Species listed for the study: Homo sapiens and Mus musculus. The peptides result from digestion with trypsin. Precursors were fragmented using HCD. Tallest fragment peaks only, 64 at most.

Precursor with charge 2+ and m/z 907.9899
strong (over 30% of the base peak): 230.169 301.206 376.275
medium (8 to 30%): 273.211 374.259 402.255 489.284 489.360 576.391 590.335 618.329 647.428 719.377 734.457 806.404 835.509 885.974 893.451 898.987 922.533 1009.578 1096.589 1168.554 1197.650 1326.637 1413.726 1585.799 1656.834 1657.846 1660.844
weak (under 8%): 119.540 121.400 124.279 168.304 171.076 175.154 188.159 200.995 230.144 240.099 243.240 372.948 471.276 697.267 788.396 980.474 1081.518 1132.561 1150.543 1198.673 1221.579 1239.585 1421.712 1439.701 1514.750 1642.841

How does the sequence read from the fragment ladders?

The precursor, m/z 907.9899 with charge state 2+, has neutral mass 1813.965 Da.

In the y series, reading runs from the C-terminus and begins at water plus a proton (19.018):
y1 376.275: +357.257 = K(+229.16)
y2 489.360: +113.085 = L/I
y3 576.391: +87.031 = S
y4 647.428: +71.037 = A
y5 734.457: +87.029 = S
y6 835.509: +101.052 = T
y7 922.533: +87.024 = S
y8 1009.578: +87.045 = S
y10 1197.650: +188.072 = a gap that fits G + M, or S + T (order open)
y12 1413.726: +216.076 = a gap that fits D + T, or E + S (order open)
Going from the last y ion to the whole peptide (MH+): 401.25 = a gap that fits A + T, after taking off the terminal +229.16 (order open)

Beginning at a proton (1.007), read the b ions from the N-terminus:
b1 301.206: +300.199 = A with the terminal +229.16
b2 402.255: +101.049 = T
b3 489.284: +87.029 = S
b4 618.329: +129.045 = E
b5 719.377: +101.048 = T
b6 806.404: +87.027 = S
b7 893.451: +87.047 = S
b8 980.474: +87.023 = S
b9 1081.518: +101.044 = T
b10 1168.554: +87.036 = S
b11 1239.585: +71.031 = A
b13 1439.701: +200.116 = a gap that fits L/I + S, or T + V (order open)
The whole peptide (MH+ - H2O) lies 357.26 above the last b ion, matching K(+229.16)

Answer: the peptide is [TMT6plex]-ATSETSSSTSASLK[TMT6plex], with calculated mass 1813.967 Da. Note that the steps do not separate L from I.

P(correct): 99%
Peak labels:
y1: 376.275
y2: 489.360
y3: 576.391
y4: 647.428
y5: 734.457
y6: 835.509
y7: 922.533
y8: 1009.578
y9: 1096.589
y10: 1197.650
y12: 1413.726
b1: 301.206
b2: 402.255
b3: 489.284
b4: 618.329
b5: 719.377
b6: 806.404
b7: 893.451
b8: 980.474
b9: 1081.518
b10: 1168.554
b11: 1239.585
b12: 1326.637
b13: 1439.701
b3-18: 471.276
b6-18: 788.396
b10-18: 1150.543
b11-18: 1221.579
b13-18: 1421.712
a1: 273.211
a2: 374.259
a4: 590.335
p-18^2: 898.987
tag ion: 230.169